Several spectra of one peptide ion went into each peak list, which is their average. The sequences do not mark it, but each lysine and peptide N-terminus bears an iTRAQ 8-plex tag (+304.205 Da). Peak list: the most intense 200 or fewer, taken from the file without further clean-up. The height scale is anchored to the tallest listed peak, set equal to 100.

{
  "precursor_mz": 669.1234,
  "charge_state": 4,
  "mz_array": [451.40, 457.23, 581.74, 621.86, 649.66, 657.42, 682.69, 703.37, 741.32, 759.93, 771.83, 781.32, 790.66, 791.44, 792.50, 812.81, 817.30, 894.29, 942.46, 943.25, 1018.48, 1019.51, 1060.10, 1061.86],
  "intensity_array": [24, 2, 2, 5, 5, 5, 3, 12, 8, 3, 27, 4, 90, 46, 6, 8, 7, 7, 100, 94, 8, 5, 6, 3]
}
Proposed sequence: AIGLMPMIDQGEKDDK
ID confidence: high
Modified residues: only the fixed ones | Formula: C95[13C]21H197N28[15N]3O35S2 | Calculated mass: 2672.4645 Da | Explained intensity: 56% | Bond coverage: 5 of 15 | Order not shown by the fragments: A1-M5, I8-G11, E12-D15
Fragment matches:
451.40,y1
621.86,y5^2+
771.83,y8^2+ or b12-H2O^2+
790.66,b5
894.29,y10^2+
942.46,y11^2+
1018.48,b7
1019.51,b7 M+1

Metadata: The biological source of the sample is Arabidopsis thaliana. The spectra were recorded with CID fragmentation. Expect fragment mass errors of up to 0.5 m/z.